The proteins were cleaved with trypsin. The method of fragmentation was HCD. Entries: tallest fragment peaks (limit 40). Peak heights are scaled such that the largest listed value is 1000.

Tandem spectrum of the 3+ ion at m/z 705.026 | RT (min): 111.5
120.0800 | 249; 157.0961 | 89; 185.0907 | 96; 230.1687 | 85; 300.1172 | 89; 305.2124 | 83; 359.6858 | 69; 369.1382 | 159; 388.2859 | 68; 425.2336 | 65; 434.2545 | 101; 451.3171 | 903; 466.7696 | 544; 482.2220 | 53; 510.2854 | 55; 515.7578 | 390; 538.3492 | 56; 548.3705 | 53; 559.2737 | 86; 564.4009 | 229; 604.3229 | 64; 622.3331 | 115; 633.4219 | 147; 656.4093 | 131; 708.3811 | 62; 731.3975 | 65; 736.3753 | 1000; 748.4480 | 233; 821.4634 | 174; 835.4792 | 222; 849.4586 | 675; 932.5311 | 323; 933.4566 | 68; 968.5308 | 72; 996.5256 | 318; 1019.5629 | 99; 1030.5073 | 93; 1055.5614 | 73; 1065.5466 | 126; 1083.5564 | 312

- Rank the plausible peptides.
  [TMTpro]-ESTNIFSPSDS[Phospho]LK[TMTpro] (almost certain, 99%)

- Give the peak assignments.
  F immonium = 120.08 | internal-SP-CO = 157.10 | internal-SP = 185.09 | internal-PSD = 300.12 | tag ion = 305.21 | b1 = 434.25 | y1 = 451.32 | y6-H3PO4^2+ = 466.77 | y7-H3PO4^2+ = 510.29 | y6^2+ = 515.76 | y7^2+ = 559.27 | y2 = 564.40 | b3-H2O = 604.32 | b3 = 622.33 | y3-H3PO4 = 633.42 | a4 = 708.38 | y3 = 731.40 | b4 = 736.38 | y4-H3PO4 = 748.45 | a5 = 821.46 | y5-H3PO4 = 835.48 | b5 = 849.46 | y6-H3PO4 = 932.53 | y5 = 933.46 | a6 = 968.53 | b6 = 996.53 | y7-H3PO4 = 1019.56 | y6 = 1030.51 | a7 = 1055.56 | b7-H2O = 1065.55 | b7 = 1083.56

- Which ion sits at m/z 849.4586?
  The peak at m/z 849.4586 is assigned to b5, which represents the first 5 residues (ESTNI), charge 1+.

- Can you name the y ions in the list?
  y1, y2, y3, y5, y6 and y7.

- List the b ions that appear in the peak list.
  b1, b3, b4, b5, b6 and b7.

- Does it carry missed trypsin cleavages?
  No missed sites.